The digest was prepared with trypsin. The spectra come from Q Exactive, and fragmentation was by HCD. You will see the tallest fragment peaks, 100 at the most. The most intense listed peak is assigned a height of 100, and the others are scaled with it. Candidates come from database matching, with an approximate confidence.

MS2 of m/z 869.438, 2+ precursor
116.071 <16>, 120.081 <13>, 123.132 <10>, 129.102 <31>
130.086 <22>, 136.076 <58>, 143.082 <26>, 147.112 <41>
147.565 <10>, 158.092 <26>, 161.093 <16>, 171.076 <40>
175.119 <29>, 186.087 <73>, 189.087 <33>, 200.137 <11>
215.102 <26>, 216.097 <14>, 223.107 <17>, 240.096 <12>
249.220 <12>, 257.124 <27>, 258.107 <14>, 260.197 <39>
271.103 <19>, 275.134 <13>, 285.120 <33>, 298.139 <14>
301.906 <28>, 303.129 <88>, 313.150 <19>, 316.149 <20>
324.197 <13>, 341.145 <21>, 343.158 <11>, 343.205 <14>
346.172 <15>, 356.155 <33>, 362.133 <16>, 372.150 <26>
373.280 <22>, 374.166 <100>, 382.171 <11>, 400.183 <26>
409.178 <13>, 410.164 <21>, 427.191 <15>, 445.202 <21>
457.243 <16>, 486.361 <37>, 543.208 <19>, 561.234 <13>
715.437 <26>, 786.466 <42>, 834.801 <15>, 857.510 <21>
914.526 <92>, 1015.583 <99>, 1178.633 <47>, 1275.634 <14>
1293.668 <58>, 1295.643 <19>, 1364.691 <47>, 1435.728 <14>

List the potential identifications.
STNAADYTGAANDLLLK
Assignment confidence: secure, 99%
Runners-up: none in contention

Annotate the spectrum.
{"y1-H2O": 129.10, "y1-NH3": 130.09, "imm(Y)": 136.08, "AA internal": 143.08, "y1": 147.11, "NA-CO internal": 158.09, "a2": 161.09, "b2-H2O": 171.08, "NA internal": 186.09, "b2": 189.09, "TN internal": 216.10, "NAA internal": 257.12, "AAD internal": 258.11, "y2": 260.20, "a3": 275.13, "b3-H2O": 285.12, "b3": 303.13, "NDL internal": 343.16, "a4": 346.17, "b4-H2O": 356.16, "NAAD internal": 372.15, "y3": 373.28, "b4": 374.17, "b5-H2O": 427.19, "b5": 445.20, "y4": 486.36, "b6-NH3": 543.21, "y6": 715.44, "y7": 786.47, "y8": 857.51, "y9": 914.53, "y10": 1015.58, "y11": 1178.63, "y12-H2O": 1275.63, "y12": 1293.67, "y13": 1364.69, "y14": 1435.73}

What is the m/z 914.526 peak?
The ion at m/z 914.526 is y9, corresponding to the last 9 residues (GAANDLLLK), charge 1+.

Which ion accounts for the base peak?
Peak at m/z 374.166, assigned b4: the first 4 residues (STNA), charge 1+.

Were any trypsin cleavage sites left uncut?
Count: 0.

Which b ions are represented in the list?
b2, b3, b4 and b5.